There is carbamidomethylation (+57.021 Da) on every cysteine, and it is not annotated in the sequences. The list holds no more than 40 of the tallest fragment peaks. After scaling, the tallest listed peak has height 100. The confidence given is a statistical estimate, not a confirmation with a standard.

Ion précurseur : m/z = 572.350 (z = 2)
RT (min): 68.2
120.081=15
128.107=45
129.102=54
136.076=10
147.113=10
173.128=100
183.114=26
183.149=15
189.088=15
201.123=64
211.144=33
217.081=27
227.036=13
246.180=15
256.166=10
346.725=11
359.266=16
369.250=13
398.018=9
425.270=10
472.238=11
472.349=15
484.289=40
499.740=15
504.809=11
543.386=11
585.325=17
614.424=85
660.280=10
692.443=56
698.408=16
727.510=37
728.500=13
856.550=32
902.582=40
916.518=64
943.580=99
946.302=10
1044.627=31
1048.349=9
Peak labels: 147.113 = y1+; 246.180 = y2+; 359.266 = y3+; 472.349 = y4+; 543.386 = y5+; 614.424 = y6+; 727.510 = y7+; 856.550 = y8+; 943.580 = y9+; 1044.627 = y10+; 201.123 = b2+; 129.102 = y1-H2O+; 183.114 = b2-H2O+; 173.128 = a2+; 189.088 = internal-TS; 217.081 = internal-SE; 256.166 = internal-IAA; 369.250 = internal-IAAL
Peptide: VTSEIAALLVK [90%]
Molecular formula: C52H94N12O16 | Calculated monoisotopic mass: 1142.6911 Da | Intensity explained: 58% | Source protein: Dedicator of cytokinesis protein 8 (DOCK8, Q8NF50) | Location: 1027-1037 | Organism: Homo sapiens | Precursor neutral mass: 1142.685 Da

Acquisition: Biological source: Homo sapiens. The sample: strain: SUP-B15; material: cells; extract: HLA class I bound peptides (immunoprecipitation); method: Q Exactive. MS/MS fragmentation: HCD.